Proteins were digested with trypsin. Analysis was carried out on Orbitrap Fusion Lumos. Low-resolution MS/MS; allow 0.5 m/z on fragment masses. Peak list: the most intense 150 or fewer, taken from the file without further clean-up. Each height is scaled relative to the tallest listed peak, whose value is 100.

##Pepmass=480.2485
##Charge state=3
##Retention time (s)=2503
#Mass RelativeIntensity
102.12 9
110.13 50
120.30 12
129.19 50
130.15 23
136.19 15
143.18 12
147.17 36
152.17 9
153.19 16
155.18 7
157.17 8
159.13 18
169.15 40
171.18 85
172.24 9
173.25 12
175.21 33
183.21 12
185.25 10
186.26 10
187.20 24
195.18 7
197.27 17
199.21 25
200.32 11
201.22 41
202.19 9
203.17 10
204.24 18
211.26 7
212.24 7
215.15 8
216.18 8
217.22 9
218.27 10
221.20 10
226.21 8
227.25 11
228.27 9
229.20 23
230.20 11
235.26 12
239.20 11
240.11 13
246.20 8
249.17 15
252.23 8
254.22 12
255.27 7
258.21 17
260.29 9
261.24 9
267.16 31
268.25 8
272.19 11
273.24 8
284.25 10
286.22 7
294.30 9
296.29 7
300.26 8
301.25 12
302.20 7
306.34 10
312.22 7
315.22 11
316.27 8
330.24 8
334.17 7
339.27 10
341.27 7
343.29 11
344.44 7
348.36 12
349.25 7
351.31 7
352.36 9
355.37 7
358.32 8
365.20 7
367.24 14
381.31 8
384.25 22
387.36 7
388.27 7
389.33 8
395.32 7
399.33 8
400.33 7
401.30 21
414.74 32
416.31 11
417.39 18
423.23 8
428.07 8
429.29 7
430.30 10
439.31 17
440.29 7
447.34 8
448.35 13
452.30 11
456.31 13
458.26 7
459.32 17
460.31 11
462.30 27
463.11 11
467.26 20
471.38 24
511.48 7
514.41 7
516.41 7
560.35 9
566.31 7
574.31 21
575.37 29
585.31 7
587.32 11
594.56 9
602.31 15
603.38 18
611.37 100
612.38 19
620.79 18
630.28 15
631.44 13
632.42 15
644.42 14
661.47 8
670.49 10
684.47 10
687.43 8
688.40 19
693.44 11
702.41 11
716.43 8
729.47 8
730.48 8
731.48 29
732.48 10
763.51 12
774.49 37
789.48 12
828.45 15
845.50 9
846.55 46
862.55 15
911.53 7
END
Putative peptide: VVAEEHYPLPER
Match probability: 99%
Modifications: none
Chemical formula: C65H99N17O20
Error: -1.1 ppm
Intensity explained: 26%
Bond coverage: 10 of 11
Precursor neutral mass: 1437.724 Da
Fragment ions:
  110.13 H immonium
  136.19 Y immonium
  157.17 y1-H2O
  171.18 a2
  175.21 y1
  199.21 b2
  201.22 y3^2
  252.23 b3-H2O
  286.22 y2-H2O
  381.31 b4-H2O
  399.33 b4
  401.30 y3
  414.74 b7^2
  456.31 y7^2
  514.41 y4
  585.31 y9^2
  611.37 y5
  612.38 y5 13C
  670.49 y11^2
  774.49 y6
  828.45 b7
  911.53 y7